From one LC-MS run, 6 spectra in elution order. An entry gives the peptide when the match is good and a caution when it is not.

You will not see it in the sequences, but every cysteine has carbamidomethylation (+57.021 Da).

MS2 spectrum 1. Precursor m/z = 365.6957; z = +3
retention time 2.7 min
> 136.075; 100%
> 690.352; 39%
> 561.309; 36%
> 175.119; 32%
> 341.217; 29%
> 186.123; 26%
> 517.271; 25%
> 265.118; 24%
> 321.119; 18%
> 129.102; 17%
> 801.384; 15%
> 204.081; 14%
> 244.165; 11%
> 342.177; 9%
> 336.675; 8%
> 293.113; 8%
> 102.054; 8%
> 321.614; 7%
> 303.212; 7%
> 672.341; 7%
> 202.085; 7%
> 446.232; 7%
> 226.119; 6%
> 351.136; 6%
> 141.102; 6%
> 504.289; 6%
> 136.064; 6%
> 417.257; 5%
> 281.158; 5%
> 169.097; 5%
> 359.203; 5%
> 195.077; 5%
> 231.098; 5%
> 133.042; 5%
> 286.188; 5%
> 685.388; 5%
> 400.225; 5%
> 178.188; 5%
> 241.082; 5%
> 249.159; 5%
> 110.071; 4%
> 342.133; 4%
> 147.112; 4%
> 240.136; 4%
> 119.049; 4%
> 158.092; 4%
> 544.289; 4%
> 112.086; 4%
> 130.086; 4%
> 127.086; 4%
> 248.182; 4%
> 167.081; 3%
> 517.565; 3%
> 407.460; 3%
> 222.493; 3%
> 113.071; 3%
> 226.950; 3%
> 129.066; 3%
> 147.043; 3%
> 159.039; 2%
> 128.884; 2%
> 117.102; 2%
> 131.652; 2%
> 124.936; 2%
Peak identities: none made
Leading candidate: unassigned
Measured neutral mass: 1094.065 Da

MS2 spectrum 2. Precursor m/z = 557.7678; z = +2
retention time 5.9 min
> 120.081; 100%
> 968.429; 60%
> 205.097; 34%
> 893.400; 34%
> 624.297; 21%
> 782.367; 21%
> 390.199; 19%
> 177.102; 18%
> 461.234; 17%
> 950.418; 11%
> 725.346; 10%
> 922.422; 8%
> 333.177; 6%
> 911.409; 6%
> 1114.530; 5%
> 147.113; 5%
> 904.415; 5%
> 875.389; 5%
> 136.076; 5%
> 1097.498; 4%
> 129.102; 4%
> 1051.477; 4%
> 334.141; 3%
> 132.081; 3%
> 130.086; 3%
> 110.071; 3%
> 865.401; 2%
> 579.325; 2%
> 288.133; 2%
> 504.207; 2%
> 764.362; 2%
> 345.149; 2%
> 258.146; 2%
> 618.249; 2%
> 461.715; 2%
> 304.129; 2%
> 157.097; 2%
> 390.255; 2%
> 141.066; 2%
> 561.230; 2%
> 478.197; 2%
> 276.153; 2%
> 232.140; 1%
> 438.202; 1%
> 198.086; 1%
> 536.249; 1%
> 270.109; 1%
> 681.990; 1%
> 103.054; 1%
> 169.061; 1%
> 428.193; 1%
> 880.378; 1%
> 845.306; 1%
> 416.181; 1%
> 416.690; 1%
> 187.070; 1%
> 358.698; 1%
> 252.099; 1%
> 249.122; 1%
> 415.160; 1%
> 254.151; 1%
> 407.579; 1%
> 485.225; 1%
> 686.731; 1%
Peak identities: 147.113 = y1 +K, 276.153 = y2 +E, 333.177 = y3 +G, 390.199 = y4 +G, 624.297 = y6 +SF, 725.346 = b6, 782.367 = b7 +G, 968.429 = b9 +GE, 129.102 = y1-H2O, 130.086 = y1-NH3, 258.146 = y2-H2O, 764.362 = b7-H2O, 950.418 = b9-H2O, 1114.530 = p, 169.061 = int(GE-H2O), 177.102 = int(FG-CO), 187.070 = int(GE), 205.097 = int(FG), 120.081 = Imm-F, 136.076 = Imm-Y
Leading candidate: GNYRSFGGEK (medium)
Measured neutral mass: 1113.521 Da

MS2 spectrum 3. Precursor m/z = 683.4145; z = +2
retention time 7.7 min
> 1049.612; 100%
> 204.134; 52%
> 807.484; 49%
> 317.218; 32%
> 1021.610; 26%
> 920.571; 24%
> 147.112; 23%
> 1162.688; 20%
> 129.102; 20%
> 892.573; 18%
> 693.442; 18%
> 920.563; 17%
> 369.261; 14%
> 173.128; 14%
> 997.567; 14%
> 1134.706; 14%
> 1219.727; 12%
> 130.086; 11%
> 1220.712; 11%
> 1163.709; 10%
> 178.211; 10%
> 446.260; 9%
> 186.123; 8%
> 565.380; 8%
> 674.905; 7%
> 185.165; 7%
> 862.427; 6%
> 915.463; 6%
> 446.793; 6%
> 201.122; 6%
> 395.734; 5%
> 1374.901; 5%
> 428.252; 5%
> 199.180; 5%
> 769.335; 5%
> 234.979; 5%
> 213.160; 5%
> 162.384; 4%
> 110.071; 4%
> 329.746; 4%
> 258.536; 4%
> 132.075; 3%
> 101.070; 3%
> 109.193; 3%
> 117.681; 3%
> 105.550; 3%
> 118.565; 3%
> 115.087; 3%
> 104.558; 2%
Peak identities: 147.112 = y1 +K, 204.134 = y2 +G, 317.218 = y3 +L, 446.260 = y4 +E, 997.567 = y9, 213.160 = b2 +LV, 369.261 = b3 +R, 565.380 = b5 +PV, 693.442 = b6 +Q, 807.484 = b7 +N, 920.571 = b8 +L, 1049.612 = b9 +E, 1162.688 = b10 +L, 1219.727 = b11 +G, 129.102 = y1-H2O, 130.086 = y1-NH3, 186.123 = y2-H2O, 428.252 = y4-H2O, 395.734 = b7-NH3²⁺, 185.165 = a2, 892.573 = a8, 1021.610 = a9, 1134.706 = a10, 674.905 = p-NH3²⁺, 101.070 = Imm-Q
Leading candidate: LVRPVQNLELGK (high)
Intensity explained: 78%
Measured neutral mass: 1364.814 Da

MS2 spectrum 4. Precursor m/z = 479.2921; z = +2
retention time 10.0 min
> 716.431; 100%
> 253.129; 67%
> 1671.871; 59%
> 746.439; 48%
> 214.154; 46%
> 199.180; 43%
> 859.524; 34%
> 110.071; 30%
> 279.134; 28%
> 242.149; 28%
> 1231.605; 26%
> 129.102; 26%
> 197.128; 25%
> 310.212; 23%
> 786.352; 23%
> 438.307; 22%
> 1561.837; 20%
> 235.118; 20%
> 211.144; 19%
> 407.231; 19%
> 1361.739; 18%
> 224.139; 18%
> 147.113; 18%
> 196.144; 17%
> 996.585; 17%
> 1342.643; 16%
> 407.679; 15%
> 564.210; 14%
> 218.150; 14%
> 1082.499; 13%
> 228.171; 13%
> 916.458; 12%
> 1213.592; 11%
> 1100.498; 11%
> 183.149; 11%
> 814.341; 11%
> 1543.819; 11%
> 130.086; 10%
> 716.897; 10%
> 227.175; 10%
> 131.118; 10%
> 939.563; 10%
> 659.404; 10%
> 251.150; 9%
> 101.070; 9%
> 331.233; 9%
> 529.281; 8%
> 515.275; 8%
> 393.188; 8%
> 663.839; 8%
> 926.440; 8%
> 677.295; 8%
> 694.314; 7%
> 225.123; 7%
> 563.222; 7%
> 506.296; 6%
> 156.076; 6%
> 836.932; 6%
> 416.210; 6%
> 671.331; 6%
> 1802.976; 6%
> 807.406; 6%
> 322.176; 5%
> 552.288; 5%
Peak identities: none made
Leading candidate: unassigned
Measured neutral mass: 956.570 Da

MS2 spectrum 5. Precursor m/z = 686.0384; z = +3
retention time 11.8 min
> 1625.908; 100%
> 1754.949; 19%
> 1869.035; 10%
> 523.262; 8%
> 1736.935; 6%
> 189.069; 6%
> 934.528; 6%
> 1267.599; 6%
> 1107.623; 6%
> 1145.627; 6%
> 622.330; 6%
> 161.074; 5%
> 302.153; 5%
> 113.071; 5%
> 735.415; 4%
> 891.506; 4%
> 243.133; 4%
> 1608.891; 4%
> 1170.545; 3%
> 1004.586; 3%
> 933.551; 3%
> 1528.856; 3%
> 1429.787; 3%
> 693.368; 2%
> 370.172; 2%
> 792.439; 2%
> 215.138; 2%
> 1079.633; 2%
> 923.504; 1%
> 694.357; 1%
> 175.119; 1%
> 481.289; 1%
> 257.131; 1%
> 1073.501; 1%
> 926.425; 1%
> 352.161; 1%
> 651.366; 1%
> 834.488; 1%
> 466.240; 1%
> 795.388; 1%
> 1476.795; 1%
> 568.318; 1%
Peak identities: none made
Leading candidate: no reliable match
Measured neutral mass: 2055.093 Da

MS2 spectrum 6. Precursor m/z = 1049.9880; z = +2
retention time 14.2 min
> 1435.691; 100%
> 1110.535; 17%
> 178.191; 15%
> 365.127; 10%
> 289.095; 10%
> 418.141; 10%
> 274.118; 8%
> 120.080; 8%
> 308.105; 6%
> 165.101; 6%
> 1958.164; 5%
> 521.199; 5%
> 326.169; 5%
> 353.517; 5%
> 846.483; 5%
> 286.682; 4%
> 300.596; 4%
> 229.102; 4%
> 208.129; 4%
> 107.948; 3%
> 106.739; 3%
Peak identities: 1110.535 = y9, 1435.691 = y12 +PEV, 308.105 = b2 +FC, 365.127 = b3 +G, 289.095 = int(CGA), 326.169 = int(EVP), 418.141 = int(CGAE), 120.080 = Imm-F
Leading candidate: FCGAEVPEVITSQFNNMR (low)
Measured neutral mass: 2097.961 Da

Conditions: Deep-scale proteomes of cell line models used in SARS-CoV-2 research (Calu-3, Caco-2, ACE2-transfected A549, Vero E6) and proteome changes upon viral infection of Vero E6 cells, reanalysed here. Digestion of the proteins employed trypsin. The instrument in this experiment was Orbitrap Fusion Lumos.